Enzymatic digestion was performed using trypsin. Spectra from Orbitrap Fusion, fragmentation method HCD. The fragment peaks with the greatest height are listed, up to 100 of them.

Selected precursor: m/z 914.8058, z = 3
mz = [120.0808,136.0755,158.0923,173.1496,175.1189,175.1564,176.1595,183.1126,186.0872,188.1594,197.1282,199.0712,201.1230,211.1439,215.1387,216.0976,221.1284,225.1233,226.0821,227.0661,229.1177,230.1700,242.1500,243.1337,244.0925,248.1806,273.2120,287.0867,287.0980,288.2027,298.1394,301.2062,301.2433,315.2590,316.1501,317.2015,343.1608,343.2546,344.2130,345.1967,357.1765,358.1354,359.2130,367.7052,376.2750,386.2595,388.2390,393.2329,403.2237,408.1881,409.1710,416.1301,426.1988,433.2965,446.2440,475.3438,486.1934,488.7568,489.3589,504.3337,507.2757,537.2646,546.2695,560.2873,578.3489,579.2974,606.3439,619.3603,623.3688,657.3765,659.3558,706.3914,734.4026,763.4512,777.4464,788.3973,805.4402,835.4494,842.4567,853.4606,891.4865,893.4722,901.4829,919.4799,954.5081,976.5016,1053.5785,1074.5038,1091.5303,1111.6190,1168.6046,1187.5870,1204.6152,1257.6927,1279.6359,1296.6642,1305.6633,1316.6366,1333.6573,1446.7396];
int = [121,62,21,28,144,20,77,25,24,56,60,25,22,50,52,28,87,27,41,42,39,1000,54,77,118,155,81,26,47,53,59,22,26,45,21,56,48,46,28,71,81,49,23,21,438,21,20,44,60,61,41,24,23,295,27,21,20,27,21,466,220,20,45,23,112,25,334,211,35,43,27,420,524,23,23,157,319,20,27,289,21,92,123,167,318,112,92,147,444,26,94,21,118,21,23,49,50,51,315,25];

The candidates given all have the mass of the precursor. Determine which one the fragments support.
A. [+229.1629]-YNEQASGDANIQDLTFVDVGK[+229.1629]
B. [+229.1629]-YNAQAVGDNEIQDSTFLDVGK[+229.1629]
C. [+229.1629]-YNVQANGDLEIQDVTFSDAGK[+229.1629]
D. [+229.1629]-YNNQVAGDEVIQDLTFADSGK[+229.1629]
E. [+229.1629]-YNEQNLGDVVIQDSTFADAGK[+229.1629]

Option C: [+229.1629]-YNVQANGDLEIQDVTFSDAGK[+229.1629].

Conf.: 99%
Ions assigned: 120.0808 = imm(F); 136.0755 = imm(Y); 158.0923 = int(AN-CO); 183.1126 = int(VT-H2O); 186.0872 = int(AN); 201.1230 = int(VT); 215.1387 = int(LE-CO); 216.0976 = int(QD-CO); 225.1233 = int(LE-H2O); 229.1177 = int(DL); 230.1700 = cleaved tag; 242.1500 = int(IQ); 243.1337 = int(LE); 244.0925 = int(QD); 287.0980 = int(NGD); 298.1394 = int(DVT-H2O); 316.1501 = int(DVT); 343.1608 = int(QDV); 357.1765 = int(IQD); 358.1354 = int(ANGD); 376.2750 = y1; 393.2329 = b1; 433.2965 = y2; 504.3337 = y3; 507.2757 = b2; 578.3489 = a3; 606.3439 = b3; 619.3603 = y4; 706.3914 = y5; 734.4026 = b4; 777.4464 = a5; 805.4402 = b5; 835.4494 = y6-H2O; 853.4606 = y6; 891.4865 = a6; 919.4799 = b6; 954.5081 = y7; 976.5016 = b7; 1053.5785 = y8; 1074.5038 = b8-NH3; 1091.5303 = b8; 1168.6046 = y9; 1187.5870 = b9-NH3; 1204.6152 = b9; 1279.6359 = y10-NH3; 1296.6642 = y10; 1305.6633 = a10; 1316.6366 = b10-NH3; 1333.6573 = b10; 1446.7396 = b11